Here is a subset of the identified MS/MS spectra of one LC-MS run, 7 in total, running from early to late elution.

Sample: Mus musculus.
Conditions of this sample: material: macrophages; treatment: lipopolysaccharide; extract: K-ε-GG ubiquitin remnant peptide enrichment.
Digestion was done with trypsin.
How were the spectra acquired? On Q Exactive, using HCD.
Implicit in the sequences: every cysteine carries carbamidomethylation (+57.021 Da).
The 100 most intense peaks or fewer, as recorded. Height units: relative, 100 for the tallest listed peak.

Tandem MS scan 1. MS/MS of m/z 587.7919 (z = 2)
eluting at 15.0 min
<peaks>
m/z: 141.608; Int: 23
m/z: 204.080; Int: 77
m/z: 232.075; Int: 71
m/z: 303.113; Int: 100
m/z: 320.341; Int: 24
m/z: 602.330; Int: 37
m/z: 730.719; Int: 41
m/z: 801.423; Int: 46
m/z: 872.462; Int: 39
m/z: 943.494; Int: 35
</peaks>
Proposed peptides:
1) CAAAAQGQK[+114.0429]R (prob. 90%)
Identified fragments:
204.080,a2+
232.075,b2+
303.113,b3+
602.330,y4+
801.423,y6+
872.462,y7+
943.494,y8+

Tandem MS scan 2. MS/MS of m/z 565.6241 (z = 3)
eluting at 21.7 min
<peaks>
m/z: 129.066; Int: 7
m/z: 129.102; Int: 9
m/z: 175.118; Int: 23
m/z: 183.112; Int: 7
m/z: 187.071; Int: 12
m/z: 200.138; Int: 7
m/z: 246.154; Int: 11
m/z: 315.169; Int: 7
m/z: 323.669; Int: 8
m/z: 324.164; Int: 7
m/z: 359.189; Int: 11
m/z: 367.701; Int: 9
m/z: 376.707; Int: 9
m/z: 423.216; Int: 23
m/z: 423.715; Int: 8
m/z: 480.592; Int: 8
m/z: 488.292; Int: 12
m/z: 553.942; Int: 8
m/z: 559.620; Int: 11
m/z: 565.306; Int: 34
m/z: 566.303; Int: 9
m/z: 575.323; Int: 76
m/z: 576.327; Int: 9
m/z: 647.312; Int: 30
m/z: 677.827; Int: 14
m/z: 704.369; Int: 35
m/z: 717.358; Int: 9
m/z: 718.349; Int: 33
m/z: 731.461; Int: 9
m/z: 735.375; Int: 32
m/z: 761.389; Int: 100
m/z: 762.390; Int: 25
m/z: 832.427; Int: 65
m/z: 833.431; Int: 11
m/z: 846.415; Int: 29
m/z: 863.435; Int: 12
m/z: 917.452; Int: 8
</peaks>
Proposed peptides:
1) QVLHGEAQAGESK[+114.0429]AR (prob. 99%)
Identified fragments:
129.066,internal AG
175.118,y1+
187.071,internal GE
200.138,a2+
246.154,y2+
323.669,b6-H2O++
324.164,b6-NH3++
359.189,b7-H2O++
423.216,b8-H2O++
423.715,b8-H2O++ isotope
488.292,y3+
559.620,precursor-H2O+++
575.323,y4+
576.327,y4+ isotope
647.312,b6-NH3+
677.827,y12++
704.369,y5+
717.358,b7-H2O+
718.349,b7-NH3+
735.375,b7+
761.389,y6+
762.390,y6+ isotope
832.427,y7+
833.431,y7+ isotope
846.415,b8-NH3+
863.435,b8+
917.452,b9-NH3+

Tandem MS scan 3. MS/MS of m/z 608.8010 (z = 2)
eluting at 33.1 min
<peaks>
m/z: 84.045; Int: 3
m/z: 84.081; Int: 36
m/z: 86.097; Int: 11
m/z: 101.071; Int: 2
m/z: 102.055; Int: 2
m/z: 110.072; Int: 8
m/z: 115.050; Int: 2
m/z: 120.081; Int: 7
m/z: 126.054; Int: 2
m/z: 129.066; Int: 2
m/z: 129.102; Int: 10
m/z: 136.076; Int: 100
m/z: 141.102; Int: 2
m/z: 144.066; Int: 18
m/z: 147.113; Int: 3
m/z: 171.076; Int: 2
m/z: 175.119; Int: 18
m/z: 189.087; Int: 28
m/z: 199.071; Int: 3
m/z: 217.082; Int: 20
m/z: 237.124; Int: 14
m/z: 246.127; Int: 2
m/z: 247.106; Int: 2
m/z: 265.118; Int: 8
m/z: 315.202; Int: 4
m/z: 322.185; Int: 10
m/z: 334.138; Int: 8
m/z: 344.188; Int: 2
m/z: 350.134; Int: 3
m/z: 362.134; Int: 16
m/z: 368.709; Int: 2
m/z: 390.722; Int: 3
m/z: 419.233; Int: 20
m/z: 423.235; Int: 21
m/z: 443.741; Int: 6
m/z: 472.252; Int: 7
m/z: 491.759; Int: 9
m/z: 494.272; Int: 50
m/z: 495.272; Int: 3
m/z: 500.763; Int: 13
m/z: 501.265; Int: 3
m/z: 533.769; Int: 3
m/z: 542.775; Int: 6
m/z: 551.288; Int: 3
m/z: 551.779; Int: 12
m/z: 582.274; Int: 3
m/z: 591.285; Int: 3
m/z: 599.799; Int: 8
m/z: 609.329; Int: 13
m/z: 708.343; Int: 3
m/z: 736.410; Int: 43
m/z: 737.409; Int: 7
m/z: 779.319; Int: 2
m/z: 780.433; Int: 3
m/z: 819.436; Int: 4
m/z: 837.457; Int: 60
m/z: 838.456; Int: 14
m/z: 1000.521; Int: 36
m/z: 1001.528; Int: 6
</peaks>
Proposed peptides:
1) DTYTK[+114.0429]ATFR (prob. 99%)
Identified fragments:
120.081,immonium F
136.076,immonium Y
175.119,y1+
189.087,a2+
199.071,b2-H2O+
217.082,b2+
237.124,internal TY-CO
247.106,internal TY-H2O
265.118,internal TY
322.185,y2+
362.134,b3-H2O+
368.709,y5++
419.233,y6++
423.235,y3+
491.759,y7-H2O++
494.272,y4+
495.272,y4+ isotope
500.763,y7++
501.265,y7++ isotope
542.775,y8-NH3++
551.288,y8++
599.799,precursor-H2O++
736.410,y5+
737.409,y5+ isotope
837.457,y6+
838.456,y6+ isotope
1000.521,y7+
1001.528,y7+ isotope

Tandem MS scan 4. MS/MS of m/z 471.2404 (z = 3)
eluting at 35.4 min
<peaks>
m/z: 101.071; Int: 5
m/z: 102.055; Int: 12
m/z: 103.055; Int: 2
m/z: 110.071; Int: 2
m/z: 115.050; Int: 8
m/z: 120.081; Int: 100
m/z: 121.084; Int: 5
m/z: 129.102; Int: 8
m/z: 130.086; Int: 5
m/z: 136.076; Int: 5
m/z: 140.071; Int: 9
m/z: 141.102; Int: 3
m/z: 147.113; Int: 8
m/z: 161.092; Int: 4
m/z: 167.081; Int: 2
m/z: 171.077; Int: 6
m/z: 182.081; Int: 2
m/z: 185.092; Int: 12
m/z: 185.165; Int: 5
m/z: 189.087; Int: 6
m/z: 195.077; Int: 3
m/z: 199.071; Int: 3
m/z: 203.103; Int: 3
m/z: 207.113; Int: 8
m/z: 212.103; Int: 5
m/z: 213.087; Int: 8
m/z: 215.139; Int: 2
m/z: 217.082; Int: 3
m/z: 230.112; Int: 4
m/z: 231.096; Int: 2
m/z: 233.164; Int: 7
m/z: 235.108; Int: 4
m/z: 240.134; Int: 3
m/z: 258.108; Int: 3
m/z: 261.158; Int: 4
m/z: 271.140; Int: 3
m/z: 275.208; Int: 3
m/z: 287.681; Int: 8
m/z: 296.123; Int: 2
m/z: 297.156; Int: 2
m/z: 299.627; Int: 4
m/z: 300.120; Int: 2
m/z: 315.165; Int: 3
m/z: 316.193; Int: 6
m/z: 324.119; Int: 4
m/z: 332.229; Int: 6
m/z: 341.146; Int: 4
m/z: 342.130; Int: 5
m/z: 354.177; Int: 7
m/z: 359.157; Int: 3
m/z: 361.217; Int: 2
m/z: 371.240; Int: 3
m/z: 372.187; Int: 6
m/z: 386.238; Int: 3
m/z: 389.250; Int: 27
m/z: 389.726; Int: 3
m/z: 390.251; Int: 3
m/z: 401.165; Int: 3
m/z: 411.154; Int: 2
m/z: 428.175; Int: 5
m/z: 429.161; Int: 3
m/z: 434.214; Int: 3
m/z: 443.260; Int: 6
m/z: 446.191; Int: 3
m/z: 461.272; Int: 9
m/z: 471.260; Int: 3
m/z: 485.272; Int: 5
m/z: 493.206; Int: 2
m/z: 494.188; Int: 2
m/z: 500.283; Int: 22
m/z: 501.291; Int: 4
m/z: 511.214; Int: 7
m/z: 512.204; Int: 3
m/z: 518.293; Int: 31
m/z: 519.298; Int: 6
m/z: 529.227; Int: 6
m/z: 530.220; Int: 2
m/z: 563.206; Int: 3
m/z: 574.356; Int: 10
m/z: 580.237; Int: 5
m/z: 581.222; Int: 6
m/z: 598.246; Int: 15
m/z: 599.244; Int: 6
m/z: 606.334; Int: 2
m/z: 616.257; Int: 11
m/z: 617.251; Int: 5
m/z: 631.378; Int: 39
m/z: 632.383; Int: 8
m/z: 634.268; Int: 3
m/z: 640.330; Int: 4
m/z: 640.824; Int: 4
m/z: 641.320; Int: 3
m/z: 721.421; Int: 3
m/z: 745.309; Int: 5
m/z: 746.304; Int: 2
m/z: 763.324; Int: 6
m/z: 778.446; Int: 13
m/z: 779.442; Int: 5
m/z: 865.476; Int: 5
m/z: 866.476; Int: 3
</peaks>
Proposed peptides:
1) QTESTSFLEK[+114.0429]K (prob. 99%)
Identified fragments:
101.071,a1+
102.055,immonium E
120.081,immonium F
121.084,immonium F isotope
129.102,y1-H2O+
130.086,y1-NH3+
147.113,y1+
161.092,internal ST-CO
171.077,internal ST-H2O
189.087,internal ST
199.071,internal ES-H2O
203.103,internal TE-CO
207.113,internal SF-CO
212.103,b2-H2O+
213.087,b2-NH3+
217.082,internal ES
230.112,b2+
231.096,internal TE
233.164,internal FL-CO
235.108,internal SF
261.158,internal FL
316.193,y4++
341.146,b3-H2O+
342.130,b3-NH3+
354.177,internal EK[+114.0429]-H2O
359.157,b3+
371.240,y2-H2O+
372.187,internal EK[+114.0429]
389.250,y2+
389.726,y5++
390.251,y2+ isotope
428.175,b4-H2O+
429.161,b4-NH3+
446.191,b4+
485.272,internal LEK[+114.0429]
500.283,y3-H2O+
501.291,y3-H2O+ isotope
518.293,y3+
519.298,y3+ isotope
529.227,b5-H2O+
616.257,b6-H2O+
631.378,y4+
632.383,y4+ isotope
634.268,b6+
763.324,b7-H2O+
778.446,y5+
865.476,y6+
866.476,y6+ isotope

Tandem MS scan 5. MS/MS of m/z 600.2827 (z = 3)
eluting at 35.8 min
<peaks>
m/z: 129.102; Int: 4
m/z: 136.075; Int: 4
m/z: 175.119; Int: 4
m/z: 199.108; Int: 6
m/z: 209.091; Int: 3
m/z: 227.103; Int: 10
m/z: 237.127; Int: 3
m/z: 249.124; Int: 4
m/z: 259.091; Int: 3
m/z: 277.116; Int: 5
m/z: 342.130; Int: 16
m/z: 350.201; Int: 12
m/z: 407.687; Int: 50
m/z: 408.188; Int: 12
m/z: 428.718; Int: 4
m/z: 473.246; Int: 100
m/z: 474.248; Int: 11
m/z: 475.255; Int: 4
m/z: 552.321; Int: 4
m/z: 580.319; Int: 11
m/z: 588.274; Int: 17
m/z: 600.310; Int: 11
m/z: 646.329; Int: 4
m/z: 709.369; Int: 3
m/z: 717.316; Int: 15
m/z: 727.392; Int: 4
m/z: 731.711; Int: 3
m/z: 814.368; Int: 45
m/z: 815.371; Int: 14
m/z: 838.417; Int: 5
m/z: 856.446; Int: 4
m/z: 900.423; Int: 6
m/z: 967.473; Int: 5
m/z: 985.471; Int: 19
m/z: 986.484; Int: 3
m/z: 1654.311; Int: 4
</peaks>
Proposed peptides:
1) HSK[+114.0429]LFEEPEDPSNR (prob. 99%)
Identified fragments:
175.119,y1+
199.108,internal EP-CO
209.091,internal EP-H2O
227.103,internal EP
237.127,y4++
249.124,internal FE-CO
259.091,internal EE
277.116,internal FE
342.130,internal PED
407.687,y7++
408.188,y7++ isotope
428.718,b6++
473.246,y4+
474.248,y4+ isotope
475.255,y4+ 2nd isotope
552.321,a4+
580.319,b4+
588.274,y5+
717.316,y6+
727.392,b5+
814.368,y7+
815.371,y7+ isotope
838.417,b6-H2O+
985.471,b7+

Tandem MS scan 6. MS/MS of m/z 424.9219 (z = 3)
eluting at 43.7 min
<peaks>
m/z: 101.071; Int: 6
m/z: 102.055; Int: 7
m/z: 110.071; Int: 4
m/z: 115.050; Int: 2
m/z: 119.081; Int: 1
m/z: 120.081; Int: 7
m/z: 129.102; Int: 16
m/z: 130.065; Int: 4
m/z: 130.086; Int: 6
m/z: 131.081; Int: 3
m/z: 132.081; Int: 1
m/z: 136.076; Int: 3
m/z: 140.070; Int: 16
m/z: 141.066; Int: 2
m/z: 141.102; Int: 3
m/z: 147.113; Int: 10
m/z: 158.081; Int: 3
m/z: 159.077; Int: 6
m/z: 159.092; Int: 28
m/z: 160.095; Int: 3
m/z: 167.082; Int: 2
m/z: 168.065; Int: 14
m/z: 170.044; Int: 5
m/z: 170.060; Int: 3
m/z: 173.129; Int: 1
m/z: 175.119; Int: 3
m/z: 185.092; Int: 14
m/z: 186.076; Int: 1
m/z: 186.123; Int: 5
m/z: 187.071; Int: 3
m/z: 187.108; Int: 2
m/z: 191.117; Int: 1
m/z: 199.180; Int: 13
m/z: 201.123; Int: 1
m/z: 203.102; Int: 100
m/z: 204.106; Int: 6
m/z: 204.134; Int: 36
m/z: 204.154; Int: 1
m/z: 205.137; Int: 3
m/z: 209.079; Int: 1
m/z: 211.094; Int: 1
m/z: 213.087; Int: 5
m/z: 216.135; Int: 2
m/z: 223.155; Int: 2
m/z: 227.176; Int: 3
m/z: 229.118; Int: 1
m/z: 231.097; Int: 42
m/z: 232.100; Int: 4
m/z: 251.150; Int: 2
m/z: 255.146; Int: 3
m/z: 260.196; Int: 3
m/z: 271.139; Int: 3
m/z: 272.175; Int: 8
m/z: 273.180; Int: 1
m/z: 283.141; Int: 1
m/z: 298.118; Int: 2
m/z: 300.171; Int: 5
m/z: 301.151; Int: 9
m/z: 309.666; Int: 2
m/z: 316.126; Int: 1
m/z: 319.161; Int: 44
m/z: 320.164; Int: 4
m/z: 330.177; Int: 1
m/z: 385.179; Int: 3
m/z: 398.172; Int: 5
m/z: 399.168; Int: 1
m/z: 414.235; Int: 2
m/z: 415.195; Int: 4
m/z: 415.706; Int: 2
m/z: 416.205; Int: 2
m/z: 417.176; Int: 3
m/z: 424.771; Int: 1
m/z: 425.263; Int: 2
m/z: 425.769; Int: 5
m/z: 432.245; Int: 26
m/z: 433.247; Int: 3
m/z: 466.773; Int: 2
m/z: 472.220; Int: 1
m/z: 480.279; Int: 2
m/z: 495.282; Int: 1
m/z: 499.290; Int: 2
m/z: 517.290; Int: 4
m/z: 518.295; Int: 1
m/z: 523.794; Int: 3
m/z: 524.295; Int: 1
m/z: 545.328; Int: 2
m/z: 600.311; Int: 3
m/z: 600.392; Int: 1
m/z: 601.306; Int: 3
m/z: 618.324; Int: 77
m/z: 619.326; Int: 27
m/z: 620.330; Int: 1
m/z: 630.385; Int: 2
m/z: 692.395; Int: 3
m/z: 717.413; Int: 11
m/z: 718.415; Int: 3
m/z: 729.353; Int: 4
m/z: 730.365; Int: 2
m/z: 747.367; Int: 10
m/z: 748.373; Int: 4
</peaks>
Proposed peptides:
1) LLSK[+114.0429]SIEQLK (prob. 90%)
Identified fragments:
101.071,immonium Q
102.055,immonium E
129.102,y1-H2O+
130.086,y1-NH3+
147.113,y1+
199.180,a2+
227.176,b2+
260.196,y2+
480.279,y7++
499.290,y4-H2O+
523.794,y8++
524.295,y8++ isotope
630.385,y5+
717.413,y6+
718.415,y6+ isotope
Probable second peptide in the scan: TEWLDGK (2+, m/z 424.71): y2+ 204.134, b2+ 231.097, y3+ 319.161, b3+ 417.176, y4+ 432.245, y5+ 618.324, y6+ 747.367

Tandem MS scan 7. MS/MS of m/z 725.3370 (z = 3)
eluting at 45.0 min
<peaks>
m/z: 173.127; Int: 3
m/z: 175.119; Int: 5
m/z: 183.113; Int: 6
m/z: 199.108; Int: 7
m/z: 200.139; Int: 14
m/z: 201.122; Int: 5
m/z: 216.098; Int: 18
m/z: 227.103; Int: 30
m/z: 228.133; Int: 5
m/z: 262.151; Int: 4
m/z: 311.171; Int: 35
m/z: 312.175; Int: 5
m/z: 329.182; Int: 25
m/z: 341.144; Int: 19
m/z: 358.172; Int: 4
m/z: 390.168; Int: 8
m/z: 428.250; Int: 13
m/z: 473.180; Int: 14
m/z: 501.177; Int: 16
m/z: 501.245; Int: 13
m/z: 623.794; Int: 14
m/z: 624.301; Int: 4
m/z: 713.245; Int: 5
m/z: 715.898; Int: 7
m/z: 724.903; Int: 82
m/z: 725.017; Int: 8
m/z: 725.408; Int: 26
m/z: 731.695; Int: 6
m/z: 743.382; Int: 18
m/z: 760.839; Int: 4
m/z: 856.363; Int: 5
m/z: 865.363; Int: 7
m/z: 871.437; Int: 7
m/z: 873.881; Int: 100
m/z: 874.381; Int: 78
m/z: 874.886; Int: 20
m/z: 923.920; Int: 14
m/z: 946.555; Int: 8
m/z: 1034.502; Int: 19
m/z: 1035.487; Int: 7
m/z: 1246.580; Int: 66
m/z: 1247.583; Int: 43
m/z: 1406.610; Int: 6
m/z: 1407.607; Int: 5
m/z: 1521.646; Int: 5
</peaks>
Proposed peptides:
1) LSQVPENCPDYQK[+114.0429]YYR (prob. 99%)
Identified fragments:
173.127,a2+
175.119,y1+
183.113,b2-H2O+
199.108,internal PE-CO
200.139,internal QV-CO
201.122,b2+
216.098,internal SQ
227.103,internal PE
228.133,internal QV
311.171,b3-H2O+
312.175,b3-H2O+ isotope
329.182,b3+
341.144,internal PEN
428.250,b4+
501.177,internal PENC
501.245,y3+
623.794,y8++
624.301,y8++ isotope
743.382,y4+
760.839,y10++
865.363,y12-NH3++
871.437,y5+
873.881,y12++
874.381,y12++ isotope
874.886,y12++ 2nd isotope
1034.502,y6+
1246.580,y8+
1247.583,y8+ isotope
1406.610,y9+
1407.607,y9+ isotope